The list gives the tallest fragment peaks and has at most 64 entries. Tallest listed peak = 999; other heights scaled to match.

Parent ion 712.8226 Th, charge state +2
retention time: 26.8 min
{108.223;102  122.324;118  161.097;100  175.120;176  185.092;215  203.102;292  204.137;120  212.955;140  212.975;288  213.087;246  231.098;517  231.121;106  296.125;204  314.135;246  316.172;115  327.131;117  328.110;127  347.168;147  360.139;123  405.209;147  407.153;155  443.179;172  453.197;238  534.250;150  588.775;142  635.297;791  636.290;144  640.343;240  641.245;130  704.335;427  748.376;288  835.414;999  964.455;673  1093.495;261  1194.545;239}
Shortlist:
* ETTEESITETER (0.99)
Modified residues: none
Elemental formula: C56H93N15O28
Precursor error: -0.6 ppm
Explained intensity: 63%
Bond coverage: 9 of 11
Protein match: Guanine deaminase (GDA, A0AAA9S969)
Residues: 182-193
Neutral mass: 1423.631 Da
Marked peaks: [(175.120, "y1"), (203.102, "a2"), (213.087, "b2-H2O"), (231.098, "b2"), (314.135, "b3-H2O"), (360.139, "int(TEE)"), (405.209, "y3"), (443.179, "b4-H2O"), (534.250, "y4"), (588.775, "y10-H2O^2+"), (635.297, "y5"), (748.376, "y6"), (835.414, "y7"), (964.455, "y8"), (1093.495, "y9"), (1194.545, "y10")]

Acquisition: Source species: Bos taurus. Enzymatic digestion was performed using trypsin. The instrument in this experiment was Q Exactive HF.